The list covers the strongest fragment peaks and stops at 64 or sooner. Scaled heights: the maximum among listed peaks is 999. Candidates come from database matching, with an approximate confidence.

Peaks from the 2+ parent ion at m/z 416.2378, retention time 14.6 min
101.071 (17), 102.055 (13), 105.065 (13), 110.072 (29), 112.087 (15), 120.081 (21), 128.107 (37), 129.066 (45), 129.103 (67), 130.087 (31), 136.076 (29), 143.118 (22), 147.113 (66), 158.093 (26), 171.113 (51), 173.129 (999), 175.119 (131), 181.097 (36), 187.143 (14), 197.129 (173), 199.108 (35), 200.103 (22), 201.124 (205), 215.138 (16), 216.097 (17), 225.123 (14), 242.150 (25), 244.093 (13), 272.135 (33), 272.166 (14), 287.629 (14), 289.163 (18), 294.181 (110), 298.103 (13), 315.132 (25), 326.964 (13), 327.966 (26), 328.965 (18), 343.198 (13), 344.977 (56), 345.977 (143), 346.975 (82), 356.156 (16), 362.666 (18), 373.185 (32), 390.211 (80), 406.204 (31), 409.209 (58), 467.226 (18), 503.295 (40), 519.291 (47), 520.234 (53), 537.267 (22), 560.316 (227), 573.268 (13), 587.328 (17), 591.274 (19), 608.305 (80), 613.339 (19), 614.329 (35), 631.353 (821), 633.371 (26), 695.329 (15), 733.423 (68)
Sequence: SIAGLTNR
Conf.: secure, 99%
PTMs: none | Elemental formula: C34H62N12O12 | Monoisotopic mass: 830.4610 Da | Error: +0.0 ppm | Matched intensity: 68% | Cleavages seen: 6 of 7 | Protein match: Uncharacterized protein C10orf120 (C10orf120, Q5SQS8) | Location: 275-282 | Residues whose order the peaks leave open: S1-I2
Ions assigned: {"int(AG-CO)": 101.07, "imm. R-NH3": 112.09, "int(AG)": 129.07, "int(GL-CO)": 143.12, "y1-NH3": 158.09, "int(GL)": 171.11, "a2": 173.13, "y1": 175.12, "int(LT-CO)": 187.14, "int(LT-H2O)": 197.13, "b2": 201.12, "int(LT)": 215.14, "int(TN)": 216.10, "int(IAG)": 242.15, "y2-NH3": 272.14, "y2": 289.16, "int(AGLT)": 343.20, "y3-NH3": 373.19, "y3": 390.21, "y4": 503.30, "y5": 560.32, "y6-H2O": 613.34, "y6-NH3": 614.33, "y6": 631.35}

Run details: The sample under study is from Homo sapiens. Experimental condition: material: sperm; extract: acid-extracted protamines, gel bands of protamine 1 and 2. The peptides come from proteins digested with trypsin. The mass spectrometer used for acquisition was Orbitrap Fusion Lumos.